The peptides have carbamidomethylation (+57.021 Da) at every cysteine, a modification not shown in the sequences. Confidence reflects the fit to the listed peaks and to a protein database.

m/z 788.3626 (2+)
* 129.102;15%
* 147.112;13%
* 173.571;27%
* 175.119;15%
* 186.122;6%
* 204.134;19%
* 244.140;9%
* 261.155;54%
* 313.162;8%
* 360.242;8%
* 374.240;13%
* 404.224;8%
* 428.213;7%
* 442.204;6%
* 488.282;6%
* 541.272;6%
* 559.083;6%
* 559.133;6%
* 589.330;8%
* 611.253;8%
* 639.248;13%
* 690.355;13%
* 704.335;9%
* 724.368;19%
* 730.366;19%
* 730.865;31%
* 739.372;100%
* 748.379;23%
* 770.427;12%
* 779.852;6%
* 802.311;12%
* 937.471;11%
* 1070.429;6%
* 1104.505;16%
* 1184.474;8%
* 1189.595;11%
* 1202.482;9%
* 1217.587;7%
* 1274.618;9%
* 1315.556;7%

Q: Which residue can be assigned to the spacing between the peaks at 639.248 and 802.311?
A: Measured gap 163.063 versus residue mass 163.063: a match to tyrosine (Y).

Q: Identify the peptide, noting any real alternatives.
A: RSS[+79.9663]EVYGQTNIGGK, probability 0.90 / RS[+79.9663]SEVYGQTNIGGK, probability 0.10

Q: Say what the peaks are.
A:
147.112  y(1)+
204.134  y(2)+
261.155  y(3)+
374.240  y(4)+
488.282  y(5)+
589.330  y(6)+
937.471  y(9)+
244.140  b(2)+
639.248  b(5)+
802.311  b(6)+
1202.482  b(10)+
1315.556  b(11)+
129.102  y(1)-H2O+
186.122  y(2)-H2O+
313.162  b(3)-H3PO4+
442.204  b(4)-H3PO4+
541.272  b(5)-H3PO4+
704.335  b(6)-H3PO4+
1070.429  b(9)-H2O+
1104.505  b(10)-H3PO4+
1184.474  b(10)-H2O+
1217.587  b(11)-H3PO4+
1274.618  b(12)-H3PO4+
611.253  a(5)+
739.372  prec-H3PO4++
779.852  prec-NH3++

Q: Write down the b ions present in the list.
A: b2, b5, b6, b10 and b11.

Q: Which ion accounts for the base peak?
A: The ion at m/z 739.372 is prec-H3PO4++, corresponding to the whole peptide after loss of phosphoric acid.